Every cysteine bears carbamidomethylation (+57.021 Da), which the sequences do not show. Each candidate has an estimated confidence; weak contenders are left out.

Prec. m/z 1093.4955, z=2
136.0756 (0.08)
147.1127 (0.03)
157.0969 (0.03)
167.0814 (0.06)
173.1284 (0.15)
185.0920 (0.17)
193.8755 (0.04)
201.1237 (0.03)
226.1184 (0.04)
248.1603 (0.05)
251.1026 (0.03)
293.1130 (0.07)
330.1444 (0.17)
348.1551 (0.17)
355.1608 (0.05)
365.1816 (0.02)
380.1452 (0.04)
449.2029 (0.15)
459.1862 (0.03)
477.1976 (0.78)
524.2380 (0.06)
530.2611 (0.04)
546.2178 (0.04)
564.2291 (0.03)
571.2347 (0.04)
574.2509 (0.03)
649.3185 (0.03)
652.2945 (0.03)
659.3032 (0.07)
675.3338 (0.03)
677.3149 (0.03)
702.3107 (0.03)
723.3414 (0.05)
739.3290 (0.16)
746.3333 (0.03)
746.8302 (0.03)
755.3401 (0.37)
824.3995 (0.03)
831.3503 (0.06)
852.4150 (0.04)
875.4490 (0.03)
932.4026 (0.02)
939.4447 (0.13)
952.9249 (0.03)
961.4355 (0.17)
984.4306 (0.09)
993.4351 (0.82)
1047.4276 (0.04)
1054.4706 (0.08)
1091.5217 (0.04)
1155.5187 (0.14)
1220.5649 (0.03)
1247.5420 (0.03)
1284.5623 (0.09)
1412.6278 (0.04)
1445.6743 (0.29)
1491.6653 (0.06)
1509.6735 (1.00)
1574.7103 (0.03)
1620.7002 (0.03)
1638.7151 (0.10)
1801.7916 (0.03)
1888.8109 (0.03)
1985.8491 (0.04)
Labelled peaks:
147.1127 → y1+
248.1603 → y2+
524.2380 → y4+
652.2945 → y5+
739.3290 → y6+
852.4150 → y7+
939.4447 → y8+
1054.4706 → y9+
1155.5187 → y10+
1284.5623 → y11+
1412.6278 → y12+
1509.6735 → y13+
755.3401 → y13++
1638.7151 → y14+
1801.7916 → y15+
1888.8109 → y16+
1985.8491 → y17+
993.4351 → y17++
201.1237 → b2+
677.3149 → b6+
1247.5420 → b11+
675.3338 → y6-CH4SO+
875.4490 → y8-CH4SO+
1091.5217 → y10-CH4SO+
1220.5649 → y11-CH4SO+
1445.6743 → y13-CH4SO+
1491.6653 → y13-H2O+
723.3414 → y13-CH4SO++
746.3333 → y13-H2O++
746.8302 → y13-NH3++
1574.7103 → y14-CH4SO+
1620.7002 → y14-H2O+
961.4355 → y17-CH4SO++
984.4306 → y17-H2O++
530.2611 → b5-H2O+
659.3032 → b6-H2O+
173.1284 → a2+
649.3185 → a6+
157.0969 → int(PS-CO)
167.0814 → int(PS-H2O)
185.0920 → int(PS)
226.1184 → int(PQ)
251.1026 → int(SY)
293.1130 → int(YE)
330.1444 → int(PSY-H2O)
348.1551 → int(PSY)
355.1608 → int(EPQ)
380.1452 → int(SYE)
477.1976 → int(PSYE)
571.2347 → int(PQETD)
574.2509 → int(PSYEP)
702.3107 → int(PSYEPQ)
136.0756 → immonium Y
Candidate peptides:
#1 SIPSYEPQETDSLSQM[Oxidation]ETK [almost certain]
Modified residues: oxidation on M16
Elemental formula: C91H144N22O38S
Monoisotopic mass: 2184.9733 Da
Error: +1.5 ppm
Bonds covered: 16 of 18
Protein match: Periplakin (PPL, O60437)
Residues: 748-766
Organism: Homo sapiens
Neutral mass: 2184.976 Da

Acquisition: Source organism: Homo sapiens. Sample conditions: material: saliva; clinical group: healthy; fraction: 7. Fragmented by HCD.